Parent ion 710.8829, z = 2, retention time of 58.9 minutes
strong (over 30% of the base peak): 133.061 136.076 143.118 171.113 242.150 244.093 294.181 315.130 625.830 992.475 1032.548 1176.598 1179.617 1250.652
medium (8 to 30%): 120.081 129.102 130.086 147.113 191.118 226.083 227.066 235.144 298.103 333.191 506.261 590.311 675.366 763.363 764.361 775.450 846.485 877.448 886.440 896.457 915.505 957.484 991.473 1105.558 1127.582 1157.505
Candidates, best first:
1. AVAFGEALRPDFK | confident, 99%
Formula: C66H101N17O18 | Intensity explained: 51% | Cleavages seen: 9 of 12 | Organism: Paracoccus denitrificans | Precursor neutral mass: 1419.751 Da
Assigned peaks: 171.11 (b2); 1032.55 (y9); 294.18 (y2); 143.12 (a2); 242.15 (b3); 1250.65 (y11); 625.83 (y11^2); 1179.62 (y10); 1127.58 (b11); 590.31 (y10^2); 147.11 (y1); 120.08 (imm. F); 846.49 (y7); 129.10 (y1-18); 506.26 (y4); 130.09 (y1-17); 915.51 (b9); 675.37 (y12^2); 775.45 (y6)

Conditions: Organism of origin: Paracoccus denitrificans SD1. Conditions of this sample: material: cells. Digestion of the proteins employed trypsin. Instrument = Orbitrap Exploris 480; fragmentation = HCD.